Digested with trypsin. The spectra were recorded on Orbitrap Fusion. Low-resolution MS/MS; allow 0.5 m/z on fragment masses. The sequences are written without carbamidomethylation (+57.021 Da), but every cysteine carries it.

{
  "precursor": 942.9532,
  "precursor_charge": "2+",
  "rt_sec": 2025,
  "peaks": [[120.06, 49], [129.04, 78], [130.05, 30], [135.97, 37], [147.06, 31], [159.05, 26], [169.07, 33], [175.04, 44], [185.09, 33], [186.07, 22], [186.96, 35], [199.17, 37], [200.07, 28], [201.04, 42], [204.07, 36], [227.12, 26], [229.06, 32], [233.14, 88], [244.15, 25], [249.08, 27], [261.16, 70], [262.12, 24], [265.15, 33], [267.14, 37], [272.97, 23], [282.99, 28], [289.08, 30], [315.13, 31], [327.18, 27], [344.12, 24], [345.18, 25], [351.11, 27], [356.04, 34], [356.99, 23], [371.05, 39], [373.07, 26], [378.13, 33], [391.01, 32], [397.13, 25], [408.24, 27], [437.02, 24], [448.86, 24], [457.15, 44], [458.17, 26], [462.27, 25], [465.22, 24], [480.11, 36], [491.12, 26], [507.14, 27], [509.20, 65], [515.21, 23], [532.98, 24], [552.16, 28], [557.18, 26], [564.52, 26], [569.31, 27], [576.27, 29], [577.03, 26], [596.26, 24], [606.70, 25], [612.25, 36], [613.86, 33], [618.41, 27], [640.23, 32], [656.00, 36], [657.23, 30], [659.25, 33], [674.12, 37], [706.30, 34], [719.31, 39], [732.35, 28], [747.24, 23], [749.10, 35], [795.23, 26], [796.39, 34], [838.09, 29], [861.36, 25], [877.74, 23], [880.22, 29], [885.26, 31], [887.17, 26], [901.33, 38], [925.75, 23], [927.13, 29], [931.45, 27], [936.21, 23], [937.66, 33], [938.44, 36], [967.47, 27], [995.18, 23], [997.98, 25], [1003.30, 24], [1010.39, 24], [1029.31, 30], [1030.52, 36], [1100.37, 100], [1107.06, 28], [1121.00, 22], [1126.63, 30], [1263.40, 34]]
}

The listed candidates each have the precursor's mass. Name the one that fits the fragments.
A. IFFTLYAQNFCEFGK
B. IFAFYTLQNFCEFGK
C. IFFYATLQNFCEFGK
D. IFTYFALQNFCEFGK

The answer is A. Count of matched b and y ions: 13 for A, 9 for B, 10 for C and 9 for D.

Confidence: high
Interpreted peaks: 147.06 [y1], 204.07 [y2], 351.11 [y3], 480.11 [y4], 640.23 [y5], 901.33 [y7], 1029.31 [y8], 515.21 [y8²⁺], 1100.37 [y9], 1263.40 [y10], 261.16 [b2], 408.24 [b3], 509.20 [b4], 129.04 [y1-H2O], 491.12 [b4-H2O], 967.47 [b8-NH3], 233.14 [a2], 120.06 [immonium F], 135.97 [immonium Y]